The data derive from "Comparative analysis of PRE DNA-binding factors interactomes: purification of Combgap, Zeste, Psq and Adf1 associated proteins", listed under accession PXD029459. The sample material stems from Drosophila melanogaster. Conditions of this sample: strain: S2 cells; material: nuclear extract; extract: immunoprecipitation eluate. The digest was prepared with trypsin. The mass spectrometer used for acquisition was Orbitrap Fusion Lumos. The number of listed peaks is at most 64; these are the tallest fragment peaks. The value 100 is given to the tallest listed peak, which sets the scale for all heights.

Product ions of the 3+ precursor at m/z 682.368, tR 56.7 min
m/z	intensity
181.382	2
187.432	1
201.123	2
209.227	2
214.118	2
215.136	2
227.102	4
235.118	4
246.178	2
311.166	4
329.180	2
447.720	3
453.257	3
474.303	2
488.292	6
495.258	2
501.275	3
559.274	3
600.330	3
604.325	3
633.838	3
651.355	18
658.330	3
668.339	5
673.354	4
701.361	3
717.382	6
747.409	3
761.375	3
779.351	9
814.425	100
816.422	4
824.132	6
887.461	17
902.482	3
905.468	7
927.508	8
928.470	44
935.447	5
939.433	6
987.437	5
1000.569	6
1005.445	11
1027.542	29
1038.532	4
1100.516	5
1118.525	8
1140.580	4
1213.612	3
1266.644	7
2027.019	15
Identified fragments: y2 +VK (246.178); y6 (717.382); y7 +P (814.425); y8 +N (928.470); y9 +V (1027.542); b2 +VT (201.123); b3 +Q (329.180); b6 +LTG (600.330); b7 +F (747.409); b9 +GT (905.468); b3-H2O (311.166); b9-H2O (887.461); int(VN) (214.118)
Sequence: VTQLTGFGTIVNPNEVEVK, secure, 99%
Elemental formula: C91H149N23O30; Monoisotopic mass: 2044.0841 Da; Explained intensity: 54%; Backbone bonds with an ion: 10 of 18; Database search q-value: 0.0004; Source protein: Dihydrolipoyl dehydrogenase (Dld, Q9VVL7); Taxon: Drosophila melanogaster; Neutral mass: 2044.082 Da